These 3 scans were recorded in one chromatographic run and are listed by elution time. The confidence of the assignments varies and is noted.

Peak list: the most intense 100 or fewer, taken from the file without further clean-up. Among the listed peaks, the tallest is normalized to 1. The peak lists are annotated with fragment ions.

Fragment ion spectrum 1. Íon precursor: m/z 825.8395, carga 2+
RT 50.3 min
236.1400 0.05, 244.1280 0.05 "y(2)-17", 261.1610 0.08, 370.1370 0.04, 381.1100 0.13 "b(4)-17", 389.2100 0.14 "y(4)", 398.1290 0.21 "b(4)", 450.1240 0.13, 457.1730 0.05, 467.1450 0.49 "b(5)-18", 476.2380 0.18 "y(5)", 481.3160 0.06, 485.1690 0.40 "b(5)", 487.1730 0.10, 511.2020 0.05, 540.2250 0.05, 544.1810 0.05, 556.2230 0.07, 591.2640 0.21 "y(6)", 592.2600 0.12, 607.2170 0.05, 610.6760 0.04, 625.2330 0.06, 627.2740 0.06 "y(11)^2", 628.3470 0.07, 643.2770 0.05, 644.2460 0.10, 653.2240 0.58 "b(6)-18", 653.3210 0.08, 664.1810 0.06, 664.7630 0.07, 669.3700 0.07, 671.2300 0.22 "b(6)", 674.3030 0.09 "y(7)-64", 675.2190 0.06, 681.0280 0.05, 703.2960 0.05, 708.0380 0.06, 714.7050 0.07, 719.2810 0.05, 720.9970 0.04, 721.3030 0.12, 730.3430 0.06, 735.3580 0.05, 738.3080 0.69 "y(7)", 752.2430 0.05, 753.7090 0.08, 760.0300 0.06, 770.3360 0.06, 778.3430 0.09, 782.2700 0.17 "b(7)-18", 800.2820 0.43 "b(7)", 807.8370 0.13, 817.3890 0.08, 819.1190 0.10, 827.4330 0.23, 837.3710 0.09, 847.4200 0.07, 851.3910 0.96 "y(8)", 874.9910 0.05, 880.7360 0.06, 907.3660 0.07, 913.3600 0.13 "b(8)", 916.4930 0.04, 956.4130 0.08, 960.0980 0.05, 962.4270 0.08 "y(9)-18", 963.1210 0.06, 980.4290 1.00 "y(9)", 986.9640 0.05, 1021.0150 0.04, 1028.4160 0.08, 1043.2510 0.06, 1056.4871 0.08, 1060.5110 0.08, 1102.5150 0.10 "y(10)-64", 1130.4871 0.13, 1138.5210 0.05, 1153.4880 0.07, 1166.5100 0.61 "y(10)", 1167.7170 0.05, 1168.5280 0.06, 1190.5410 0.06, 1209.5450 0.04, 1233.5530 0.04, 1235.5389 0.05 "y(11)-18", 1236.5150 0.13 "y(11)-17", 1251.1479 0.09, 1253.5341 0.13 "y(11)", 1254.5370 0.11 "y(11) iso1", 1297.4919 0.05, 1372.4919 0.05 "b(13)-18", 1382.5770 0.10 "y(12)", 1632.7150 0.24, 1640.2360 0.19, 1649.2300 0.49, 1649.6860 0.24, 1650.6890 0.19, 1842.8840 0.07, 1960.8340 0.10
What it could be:
* N(-nh3)NGESWELM(ox)DSAGNK (speculative, 35%)
* NN(-nh3)GESWELM(ox)DSAGNK (speculative, 35%)
Neutral mass: 1649.664 Da

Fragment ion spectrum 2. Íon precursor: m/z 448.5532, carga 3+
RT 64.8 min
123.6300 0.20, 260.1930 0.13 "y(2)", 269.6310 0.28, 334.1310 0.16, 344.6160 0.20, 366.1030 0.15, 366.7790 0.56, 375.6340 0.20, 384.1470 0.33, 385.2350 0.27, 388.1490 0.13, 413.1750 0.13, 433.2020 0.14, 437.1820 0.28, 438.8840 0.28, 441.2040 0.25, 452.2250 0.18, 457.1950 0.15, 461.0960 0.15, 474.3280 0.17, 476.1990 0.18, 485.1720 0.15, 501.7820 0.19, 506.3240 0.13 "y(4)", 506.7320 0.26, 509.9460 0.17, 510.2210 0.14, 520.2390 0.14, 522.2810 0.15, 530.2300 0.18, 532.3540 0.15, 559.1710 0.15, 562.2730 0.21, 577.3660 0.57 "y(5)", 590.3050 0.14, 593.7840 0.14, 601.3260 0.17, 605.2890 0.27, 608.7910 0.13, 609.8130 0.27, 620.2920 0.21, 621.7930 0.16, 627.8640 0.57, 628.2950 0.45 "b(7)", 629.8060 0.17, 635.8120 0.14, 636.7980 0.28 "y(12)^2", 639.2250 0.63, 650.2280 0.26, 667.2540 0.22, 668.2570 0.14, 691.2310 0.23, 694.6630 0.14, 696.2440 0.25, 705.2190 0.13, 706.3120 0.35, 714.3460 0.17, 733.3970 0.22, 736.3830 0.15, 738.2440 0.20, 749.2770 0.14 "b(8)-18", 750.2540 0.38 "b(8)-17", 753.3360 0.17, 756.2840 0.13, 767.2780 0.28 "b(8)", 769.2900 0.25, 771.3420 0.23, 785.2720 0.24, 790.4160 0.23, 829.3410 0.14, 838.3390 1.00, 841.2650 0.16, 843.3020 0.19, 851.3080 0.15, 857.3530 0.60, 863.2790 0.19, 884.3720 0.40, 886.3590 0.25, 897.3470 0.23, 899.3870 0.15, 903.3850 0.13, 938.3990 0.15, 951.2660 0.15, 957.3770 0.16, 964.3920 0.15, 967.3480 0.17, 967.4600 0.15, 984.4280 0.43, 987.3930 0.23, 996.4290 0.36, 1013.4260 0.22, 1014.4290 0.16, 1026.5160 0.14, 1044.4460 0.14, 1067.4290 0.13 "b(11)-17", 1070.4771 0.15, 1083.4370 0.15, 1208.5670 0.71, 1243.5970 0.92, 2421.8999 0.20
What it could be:
* AGALNSNDAFVLK and an aluminium ion in place of three protons (+23.958 Da), position not fixed by the fragments (speculative, 35%)
Neutral mass: 1342.638 Da

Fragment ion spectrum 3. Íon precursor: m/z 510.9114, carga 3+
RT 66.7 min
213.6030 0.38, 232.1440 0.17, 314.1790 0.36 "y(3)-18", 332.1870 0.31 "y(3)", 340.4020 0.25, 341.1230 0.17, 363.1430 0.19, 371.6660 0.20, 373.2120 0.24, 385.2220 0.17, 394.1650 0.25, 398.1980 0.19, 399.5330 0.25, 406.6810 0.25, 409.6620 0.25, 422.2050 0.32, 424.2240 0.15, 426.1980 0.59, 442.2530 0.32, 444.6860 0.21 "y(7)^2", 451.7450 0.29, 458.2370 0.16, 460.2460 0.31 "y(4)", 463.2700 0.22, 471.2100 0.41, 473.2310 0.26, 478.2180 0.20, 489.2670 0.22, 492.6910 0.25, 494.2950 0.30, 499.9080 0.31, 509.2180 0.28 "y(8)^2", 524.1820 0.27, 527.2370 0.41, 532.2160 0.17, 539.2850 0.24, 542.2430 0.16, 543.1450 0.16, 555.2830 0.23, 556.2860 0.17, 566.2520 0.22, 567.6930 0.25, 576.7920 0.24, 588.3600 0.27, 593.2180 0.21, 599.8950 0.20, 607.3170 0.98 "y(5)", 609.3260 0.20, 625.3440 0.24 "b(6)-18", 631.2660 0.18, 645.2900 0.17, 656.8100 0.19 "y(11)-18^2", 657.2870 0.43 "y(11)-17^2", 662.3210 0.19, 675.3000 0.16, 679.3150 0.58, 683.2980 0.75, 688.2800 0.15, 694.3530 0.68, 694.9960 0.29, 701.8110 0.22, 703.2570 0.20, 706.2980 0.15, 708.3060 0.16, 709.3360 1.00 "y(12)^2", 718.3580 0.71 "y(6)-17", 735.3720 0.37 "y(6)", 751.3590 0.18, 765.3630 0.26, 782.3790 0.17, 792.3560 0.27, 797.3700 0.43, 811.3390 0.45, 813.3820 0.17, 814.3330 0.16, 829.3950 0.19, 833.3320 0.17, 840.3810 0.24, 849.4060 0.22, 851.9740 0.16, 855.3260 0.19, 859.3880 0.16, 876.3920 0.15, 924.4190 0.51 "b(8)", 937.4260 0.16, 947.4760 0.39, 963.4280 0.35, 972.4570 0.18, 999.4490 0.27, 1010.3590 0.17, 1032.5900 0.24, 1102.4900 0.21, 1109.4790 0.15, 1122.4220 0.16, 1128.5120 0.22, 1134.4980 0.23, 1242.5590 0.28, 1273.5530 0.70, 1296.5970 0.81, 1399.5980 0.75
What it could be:
* ISSLLEEQFQQGK with an aluminium ion in place of three protons (+23.958 Da); the site is not settled (good, 90%)
Protein: Small ribosomal subunit protein eS8 (RPS8, P62241); Residues: 158-170; Neutral mass: 1529.712 Da

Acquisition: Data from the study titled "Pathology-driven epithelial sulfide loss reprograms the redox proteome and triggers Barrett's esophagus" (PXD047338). Sample origin: Homo sapiens. The sample: material: esophageal biopsy. Proteins were proteolysed with trypsin. MS instrument: timsTOF Pro 2.